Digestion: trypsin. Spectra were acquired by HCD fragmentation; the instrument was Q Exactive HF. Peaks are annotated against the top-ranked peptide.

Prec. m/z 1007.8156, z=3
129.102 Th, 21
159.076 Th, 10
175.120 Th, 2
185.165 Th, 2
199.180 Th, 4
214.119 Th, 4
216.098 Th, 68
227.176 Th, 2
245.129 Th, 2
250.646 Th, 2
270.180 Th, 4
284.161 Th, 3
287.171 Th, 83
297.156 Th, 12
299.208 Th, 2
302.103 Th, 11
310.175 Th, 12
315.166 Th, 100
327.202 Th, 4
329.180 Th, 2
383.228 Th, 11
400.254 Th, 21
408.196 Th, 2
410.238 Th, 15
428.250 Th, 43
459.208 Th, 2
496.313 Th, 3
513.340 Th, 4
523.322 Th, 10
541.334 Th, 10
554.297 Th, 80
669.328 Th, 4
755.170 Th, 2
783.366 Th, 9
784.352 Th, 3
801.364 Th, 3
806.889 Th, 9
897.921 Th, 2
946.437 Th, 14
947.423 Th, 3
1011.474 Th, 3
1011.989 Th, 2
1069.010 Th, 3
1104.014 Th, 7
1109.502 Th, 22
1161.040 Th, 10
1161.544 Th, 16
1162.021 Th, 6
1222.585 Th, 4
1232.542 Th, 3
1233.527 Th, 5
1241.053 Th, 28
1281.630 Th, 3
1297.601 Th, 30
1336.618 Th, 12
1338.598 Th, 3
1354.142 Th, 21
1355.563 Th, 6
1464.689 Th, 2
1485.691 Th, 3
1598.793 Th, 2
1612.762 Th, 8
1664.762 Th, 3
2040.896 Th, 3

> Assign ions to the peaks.
b4: 315.166
a4: 287.171
y4: 554.297
b3: 216.098
b5: 428.250
y21++: 1297.601
y20++: 1241.053
y8: 1109.502
y1-H2O: 129.102
a5: 400.254
y22++: 1354.142
y19++ iso1: 1161.544
b5-H2O: 410.238
y7: 946.437
b4-H2O: 297.156
y2: 310.175
y10: 1336.618
b2: 159.076
b6-H2O: 523.322
b6: 541.334
y19++: 1161.040
y6: 783.366
y18++: 1104.014
internal GGVI: 327.202
internal GGV: 214.119
y5: 669.328
a6: 513.340
internal IL-CO: 199.180
internal GVI: 270.180
y9: 1222.585
y20-NH3++: 1232.542
internal IL: 227.176
internal EAK: 329.180
internal PF: 245.129

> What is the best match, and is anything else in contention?
TGGVILC[+57.0215]NADNLEEAKNIYYNDPFYK (99%)

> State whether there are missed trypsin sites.
No cut occurred after K16, so the count is 1.